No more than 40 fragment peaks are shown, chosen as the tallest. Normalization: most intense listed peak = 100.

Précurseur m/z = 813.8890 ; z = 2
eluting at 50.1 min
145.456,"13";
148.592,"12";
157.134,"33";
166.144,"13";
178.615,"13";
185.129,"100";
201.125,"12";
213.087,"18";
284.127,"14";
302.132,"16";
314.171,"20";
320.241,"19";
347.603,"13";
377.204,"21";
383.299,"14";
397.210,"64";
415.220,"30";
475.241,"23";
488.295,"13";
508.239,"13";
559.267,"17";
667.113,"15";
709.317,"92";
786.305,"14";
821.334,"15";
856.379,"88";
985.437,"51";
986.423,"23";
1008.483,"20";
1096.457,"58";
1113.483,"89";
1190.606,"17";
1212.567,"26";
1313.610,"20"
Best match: LAETVQEFGGSMTEK (99%)
Calculated mass: 1625.7607 Da | Observed mass: 1625.763 Da | Order not shown by the fragments: L1-A2, G9-S11, T13-K15
Annotated peaks:
m/z 157.134: a2
m/z 185.129: b2
m/z 201.125: int TV
m/z 314.171: b3
m/z 377.204: y3
m/z 397.210: b4-H2O
m/z 415.220: b4
m/z 508.239: y4
m/z 709.317: y7
m/z 856.379: y8
m/z 985.437: y9
m/z 1096.457: y10-NH3
m/z 1113.483: y10
m/z 1212.567: y11
m/z 1313.610: y12

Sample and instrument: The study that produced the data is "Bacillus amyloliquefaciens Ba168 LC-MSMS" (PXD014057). Organism(s): Bacillus amyloliquefaciens. Recorded for this sample: strain: Ba168 (CGMCC 6462); material: culture supernatant proteins; medium: inorganic nitrogen medium (glucose, ammonium sulfate); time: 72 h; extract: ammonium sulfate precipitate, tryptic digest. The proteins underwent trypsin digestion. The instrument used was Q Exactive.